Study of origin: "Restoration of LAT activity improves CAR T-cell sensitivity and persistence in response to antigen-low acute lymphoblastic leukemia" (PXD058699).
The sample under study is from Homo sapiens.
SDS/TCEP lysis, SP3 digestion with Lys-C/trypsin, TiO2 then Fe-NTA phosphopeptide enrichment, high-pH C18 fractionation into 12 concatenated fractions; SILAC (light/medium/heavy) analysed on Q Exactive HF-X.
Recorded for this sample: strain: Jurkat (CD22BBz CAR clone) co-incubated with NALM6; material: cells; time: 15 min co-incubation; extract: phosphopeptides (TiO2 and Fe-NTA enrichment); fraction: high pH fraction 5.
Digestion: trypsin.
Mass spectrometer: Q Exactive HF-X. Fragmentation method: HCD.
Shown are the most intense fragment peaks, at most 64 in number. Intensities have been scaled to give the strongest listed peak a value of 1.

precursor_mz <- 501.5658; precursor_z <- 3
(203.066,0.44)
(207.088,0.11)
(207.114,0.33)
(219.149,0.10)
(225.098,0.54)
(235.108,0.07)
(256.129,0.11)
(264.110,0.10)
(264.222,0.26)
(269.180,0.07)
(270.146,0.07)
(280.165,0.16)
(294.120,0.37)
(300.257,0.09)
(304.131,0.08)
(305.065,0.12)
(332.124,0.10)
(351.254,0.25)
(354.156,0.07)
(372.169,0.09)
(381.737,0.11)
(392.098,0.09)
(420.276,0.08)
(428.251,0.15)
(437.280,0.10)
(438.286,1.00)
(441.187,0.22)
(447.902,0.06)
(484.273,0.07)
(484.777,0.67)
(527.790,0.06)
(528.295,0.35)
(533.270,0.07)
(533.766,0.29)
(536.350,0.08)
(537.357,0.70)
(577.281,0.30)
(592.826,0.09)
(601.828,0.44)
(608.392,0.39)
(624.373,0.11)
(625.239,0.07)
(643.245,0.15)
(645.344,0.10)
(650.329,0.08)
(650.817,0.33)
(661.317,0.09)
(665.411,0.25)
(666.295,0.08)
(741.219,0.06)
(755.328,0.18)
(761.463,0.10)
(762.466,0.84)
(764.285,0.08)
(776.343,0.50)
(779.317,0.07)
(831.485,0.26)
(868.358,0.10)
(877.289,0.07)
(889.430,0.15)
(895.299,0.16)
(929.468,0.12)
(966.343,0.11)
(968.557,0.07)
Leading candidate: DSFSHS[+79.9663]PGAVSSLK[+4.0251] [secure]
Mods: phosphorylation on S6 and a SILAC label on K14 | Molecular formula: C61H92[2H]4N17O25P | Calculated monoisotopic mass: 1501.6752 Da | Protein's organism: Homo sapiens | Measured neutral mass: 1501.676 Da | Order not fixed by the main ion series: D1-S2, L13-K14
Peak identities: y4 438.29; y8 762.47; y5 537.36; y10-H3PO4^2+ 484.78; internal SH 225.10; y12-H3PO4^2+ 601.83; b2 203.07; y6 608.39; y11-H3PO4^2+ 528.30; y12^2+ 650.82; internal SF-CO 207.11; y11^2+ 577.28; y10^2+ 533.77; y2 264.22; y9-H3PO4 831.49; y7 665.41; y3 351.25; b8 895.30; b6-H3PO4 643.25; y9 929.47; internal HS[+79.9663] 305.07; b9 966.34; y8^2+ 381.74; internal SH-H2O 207.09; b9-H3PO4 868.36; b3-H2O 332.12; y13-H3PO4^2+ 645.34; internal SHS[+79.9663] 392.10; internal FSH 372.17; y4-H2O 420.28; y10-H3PO4 968.56; internal SF 235.11; y5^2+ 269.18; internal FSH-H2O 354.16; b8-H2O 877.29; b6 741.22